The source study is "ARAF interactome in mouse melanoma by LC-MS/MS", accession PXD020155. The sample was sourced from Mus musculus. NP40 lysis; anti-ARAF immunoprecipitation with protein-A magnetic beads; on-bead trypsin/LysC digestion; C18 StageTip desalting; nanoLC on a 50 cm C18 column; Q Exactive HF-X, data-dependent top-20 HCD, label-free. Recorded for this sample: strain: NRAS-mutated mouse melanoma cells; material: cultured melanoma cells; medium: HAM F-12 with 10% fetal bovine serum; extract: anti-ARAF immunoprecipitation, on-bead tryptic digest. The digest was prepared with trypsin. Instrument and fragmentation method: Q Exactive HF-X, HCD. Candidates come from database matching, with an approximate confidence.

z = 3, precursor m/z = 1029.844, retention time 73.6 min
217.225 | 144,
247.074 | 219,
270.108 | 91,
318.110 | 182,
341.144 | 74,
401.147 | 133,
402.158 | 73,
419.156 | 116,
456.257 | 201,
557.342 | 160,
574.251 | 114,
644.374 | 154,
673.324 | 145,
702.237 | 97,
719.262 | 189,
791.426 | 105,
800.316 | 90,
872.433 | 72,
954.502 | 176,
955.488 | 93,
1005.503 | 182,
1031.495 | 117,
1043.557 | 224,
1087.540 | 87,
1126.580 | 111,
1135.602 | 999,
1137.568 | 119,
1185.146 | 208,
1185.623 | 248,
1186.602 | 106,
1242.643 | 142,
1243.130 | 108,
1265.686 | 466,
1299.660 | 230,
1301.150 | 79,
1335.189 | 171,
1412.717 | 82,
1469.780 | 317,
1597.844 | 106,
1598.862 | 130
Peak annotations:
- 557.34: y5
- 644.37: y6 +S
- 791.43: y7 +F
- 954.50: y8 +Y
- 1265.69: y11 +PTI
- 1469.78: y13 +GF
- 1597.84: y14 +K
- 1043.56: y18^2
- 1135.60: y20^2 +PS
- 1185.15: y21^2 +V
- 1242.64: y22^2 +D
- 1299.66: y23^2 +N
- 1335.19: y24^2 +A
- 247.07: b2 +MD
- 318.11: b3 +A
- 419.16: b4 +T
- 719.26: b7 +AND
- 1126.58: y20-18^2
- 1412.72: y26-17^2
- 401.15: b4-18
- 702.24: b7-17
- 800.32: b8-18
- 574.25: int. PSPYE
Best candidate: MDATANDVPSPYEVKGFPTIYFSPANKK
Confidence: very strong
Modifications: none
Formula: C141H211N33O43S
Calculated mass: 3086.5059 Da
Intensity explained: 70%
Cleavages seen: 15 of 27
Taxon: Mus musculus
Neutral mass: 3086.510 Da
Residues the ladder does not order: M1-D2, P9-S10, P11-V14, G16-F17, P18-I20, P24-K28